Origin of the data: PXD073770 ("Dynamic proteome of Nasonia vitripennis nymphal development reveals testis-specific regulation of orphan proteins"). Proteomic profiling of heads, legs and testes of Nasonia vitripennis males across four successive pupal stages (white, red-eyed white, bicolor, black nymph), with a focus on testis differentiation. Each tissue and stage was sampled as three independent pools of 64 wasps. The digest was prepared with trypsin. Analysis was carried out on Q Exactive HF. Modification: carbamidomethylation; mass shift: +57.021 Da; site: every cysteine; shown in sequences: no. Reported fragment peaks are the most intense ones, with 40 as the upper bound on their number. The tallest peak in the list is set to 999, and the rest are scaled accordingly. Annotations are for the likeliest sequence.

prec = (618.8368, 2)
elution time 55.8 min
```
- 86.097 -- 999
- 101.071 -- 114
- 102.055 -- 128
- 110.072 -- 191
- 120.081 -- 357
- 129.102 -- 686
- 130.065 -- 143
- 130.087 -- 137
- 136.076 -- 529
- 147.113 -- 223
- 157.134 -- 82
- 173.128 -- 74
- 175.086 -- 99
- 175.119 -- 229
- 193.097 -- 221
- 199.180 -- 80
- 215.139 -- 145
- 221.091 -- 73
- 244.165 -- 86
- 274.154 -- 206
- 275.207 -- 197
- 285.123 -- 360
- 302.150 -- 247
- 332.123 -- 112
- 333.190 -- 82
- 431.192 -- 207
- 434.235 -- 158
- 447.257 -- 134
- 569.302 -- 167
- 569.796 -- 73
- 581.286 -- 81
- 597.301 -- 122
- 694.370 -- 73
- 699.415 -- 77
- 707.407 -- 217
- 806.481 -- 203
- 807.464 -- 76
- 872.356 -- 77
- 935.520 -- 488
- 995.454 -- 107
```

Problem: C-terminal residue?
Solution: The residue is lysine (K).

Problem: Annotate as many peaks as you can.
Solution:
y1: 147.11
y2: 275.21
y4: 447.26
y6: 707.41
y7: 806.48
y8: 935.52
y9++: 569.30
b2: 302.15
b3: 431.19
y1-H2O: 129.10
y1-NH3: 130.09
a2: 274.15
internal W[+15.9949]E: 332.12
imm. L/I: 86.10
imm. E: 102.06
imm. F: 120.08

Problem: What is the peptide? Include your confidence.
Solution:
1. VW[+15.9949]EVFIGDKK | good

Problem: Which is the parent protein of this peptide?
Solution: Glycine N-methyltransferase (A0A7M6UCS4), residues 29 to 38.

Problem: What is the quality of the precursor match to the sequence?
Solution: Calculation gives m/z 618.8348, hence an error of +3.3 ppm.